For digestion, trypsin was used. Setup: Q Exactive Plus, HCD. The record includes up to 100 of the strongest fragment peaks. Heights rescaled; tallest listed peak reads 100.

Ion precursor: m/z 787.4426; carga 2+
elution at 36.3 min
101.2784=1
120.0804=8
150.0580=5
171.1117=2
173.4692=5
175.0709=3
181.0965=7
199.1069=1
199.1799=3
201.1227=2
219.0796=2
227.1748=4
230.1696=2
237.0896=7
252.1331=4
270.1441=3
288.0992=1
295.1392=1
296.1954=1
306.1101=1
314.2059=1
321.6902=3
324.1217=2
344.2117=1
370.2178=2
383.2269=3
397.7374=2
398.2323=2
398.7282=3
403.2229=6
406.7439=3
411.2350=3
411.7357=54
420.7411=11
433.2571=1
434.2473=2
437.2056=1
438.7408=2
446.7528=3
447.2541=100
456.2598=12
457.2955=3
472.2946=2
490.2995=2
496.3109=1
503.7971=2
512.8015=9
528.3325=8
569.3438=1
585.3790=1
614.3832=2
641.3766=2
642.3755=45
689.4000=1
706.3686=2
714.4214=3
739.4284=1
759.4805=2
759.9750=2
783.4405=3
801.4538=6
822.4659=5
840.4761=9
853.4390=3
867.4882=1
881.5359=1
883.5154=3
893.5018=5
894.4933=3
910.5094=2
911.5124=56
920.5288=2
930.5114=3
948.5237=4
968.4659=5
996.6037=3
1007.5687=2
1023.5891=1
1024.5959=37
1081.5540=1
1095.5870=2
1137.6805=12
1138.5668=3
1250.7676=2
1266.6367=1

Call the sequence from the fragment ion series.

Precursor at m/z 787.4426 and 2+, hence neutral mass 1572.871 Da.

Take water plus a proton (19.018) as the start and read the y series from the C-terminus:
y1 150.0580: +131.0402 = M
y2 237.0896: +87.0316 = S
y3 324.1217: +87.0321 = S
y4 437.2056: +113.0839 = L/I
From the final y ion to the full peptide (MH+): 1136.67 = a gap, left open

Stepping through the b ions from the N-terminus, beginning from a proton (1.007):
b1 344.2117: +343.2044 = N with the terminal +229.16
b2 457.2955: +113.0838 = L/I
b3 528.3325: +71.0370 = A
b4 642.3755: +114.0430 = N
b5 739.4284: +97.0529 = P
b6 840.4761: +101.0477 = T
b7 911.5124: +71.0363 = A
b8 1024.5959: +113.0835 = L/I
b9 1137.6805: +113.0846 = L/I
b10 1250.7676: +113.0871 = L/I
Spacing between the final b ion and MH+ minus water: 305.10 = a gap, left open

[TMT6plex]-NLANPTALLLSSM matches; calculated mass 1572.875 Da. The steps do not tell L from I, so the letters chosen there are not shown by the ladders.

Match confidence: 0.99
Marked peaks: 911.5124 is b7, 642.3755 is b4, 1024.5959 is b8, 1137.6805 is b9, 840.4761 is b6, 528.3325 is b3, 237.0896 is y2, 822.4659 is b6-H2O, 893.5018 is b7-H2O, 150.0580 is y1, 252.1331 is internal-PTA-H2O, 883.5154 is a7, 457.2955 is b2, 270.1441 is internal-PTA, 383.2269 is internal-PTAL, 894.4933 is b7-NH3, 996.6037 is a8, 219.0796 is y2-H2O, 324.1217 is y3, 1007.5687 is b8-NH3, 1250.7676 is b10, 614.3832 is a4, 230.1696 is intact tag, 344.2117 is b1, 496.3109 is internal-PTALL, 296.1954 is internal-LLS-H2O, 306.1101 is y3-H2O, 314.2059 is internal-LLS, 739.4284 is b5, 437.2056 is y4